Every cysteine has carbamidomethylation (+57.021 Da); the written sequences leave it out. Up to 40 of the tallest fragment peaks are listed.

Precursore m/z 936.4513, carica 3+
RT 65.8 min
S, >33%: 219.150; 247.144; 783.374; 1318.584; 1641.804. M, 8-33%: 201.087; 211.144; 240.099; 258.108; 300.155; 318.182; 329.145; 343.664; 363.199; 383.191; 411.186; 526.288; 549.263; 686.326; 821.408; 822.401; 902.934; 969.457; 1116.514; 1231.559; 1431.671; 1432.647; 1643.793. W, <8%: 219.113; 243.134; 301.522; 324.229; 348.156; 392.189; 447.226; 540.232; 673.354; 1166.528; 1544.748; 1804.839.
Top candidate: VFAEQEGLEYPLLSDFWPHGETSR (almost certain)
Mods: none; Bonds covered: 15 of 23; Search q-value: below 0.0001; Measured neutral mass: 2806.332 Da; Residues whose order the peaks leave open: V1-F2, Q5-E9, G20-E21, T22-R24
Fragment matches: 783.374 = y7+, 1641.804 = y14+, 247.144 = b2+, 219.150 = a2+, 1318.584 = y11+, 1116.514 = y9+, 318.182 = b3+, 821.408 = y14++, 969.457 = y8+, 549.263 = y5+, 211.144 = internal PL, 258.108 = internal EQ, 240.099 = internal EQ-H2O, 1431.671 = y12+, 686.326 = y6+, 1231.559 = y10+, 201.087 = internal AE, 902.934 = y15++, 526.288 = internal PLLSD, 383.191 = y7-H2O++, 329.145 = internal AEQ, 363.199 = y3+, 300.155 = internal EGL, 343.664 = y6++, 324.229 = internal PLL, 392.189 = y7++, 348.156 = internal FAE, 447.226 = b4+, 243.134 = internal LE, 1544.748 = y13+, 219.113 = internal FA, 1166.528 = b10+, 673.354 = internal PLLSDF

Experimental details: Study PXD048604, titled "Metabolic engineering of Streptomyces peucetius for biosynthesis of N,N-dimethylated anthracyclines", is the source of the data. Sample species: Streptomyces peucetius subsp. caesius. Peptides were produced with trypsin as the protease. How were the spectra acquired? On Q Exactive HF, using HCD.